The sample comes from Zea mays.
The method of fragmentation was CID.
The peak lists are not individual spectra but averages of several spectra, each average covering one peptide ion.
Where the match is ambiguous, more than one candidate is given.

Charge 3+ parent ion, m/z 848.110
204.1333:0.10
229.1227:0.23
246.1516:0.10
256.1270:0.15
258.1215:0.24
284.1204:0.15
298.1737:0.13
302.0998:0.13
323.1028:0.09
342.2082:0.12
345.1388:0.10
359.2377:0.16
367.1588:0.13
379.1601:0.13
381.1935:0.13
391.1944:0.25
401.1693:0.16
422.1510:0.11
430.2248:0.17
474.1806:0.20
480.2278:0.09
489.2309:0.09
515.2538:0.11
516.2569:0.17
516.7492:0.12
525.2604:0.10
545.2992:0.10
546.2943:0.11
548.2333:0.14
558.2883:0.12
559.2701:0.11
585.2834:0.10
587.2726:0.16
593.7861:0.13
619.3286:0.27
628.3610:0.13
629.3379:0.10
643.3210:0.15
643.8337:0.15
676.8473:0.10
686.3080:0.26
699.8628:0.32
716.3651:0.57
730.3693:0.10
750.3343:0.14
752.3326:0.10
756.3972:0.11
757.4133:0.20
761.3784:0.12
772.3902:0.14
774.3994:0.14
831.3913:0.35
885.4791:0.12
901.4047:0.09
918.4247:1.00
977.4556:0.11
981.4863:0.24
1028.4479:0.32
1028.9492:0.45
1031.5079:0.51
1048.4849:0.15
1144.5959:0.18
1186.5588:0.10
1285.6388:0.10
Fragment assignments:
246.1516 → y2
258.1215 → b2
302.0998 → int GDE
342.2082 → y3-NH3
359.2377 → y3
401.1693 → int GDEV
515.2538 → b4
516.2569 → y10++
545.2992 → y5
593.7861 → b11++
629.3379 → y12++
643.3210 → b12++
643.8337 → b12++ iso1
699.8628 → b13++
716.3651 → y7
756.3972 → b14++
772.3902 → b7
831.3913 → y8
885.4791 → b8
901.4047 → y9-NH3
918.4247 → y9
1031.5079 → y10
1144.5959 → y11
1186.5588 → b11
1285.6388 → b12
Suggested sequence: AWKESLGIGDEVLLLSDGNGELAR
Conf.: 0.99
Other possibilities: none
Molecular formula: C111H180N30O38
Intensity explained: 47%
Bond coverage: 14 of 23
Order taken from the database: A1-W2, K3-E4, S5-G7, G9-E11, G18-N19, G20-E21, A23-R24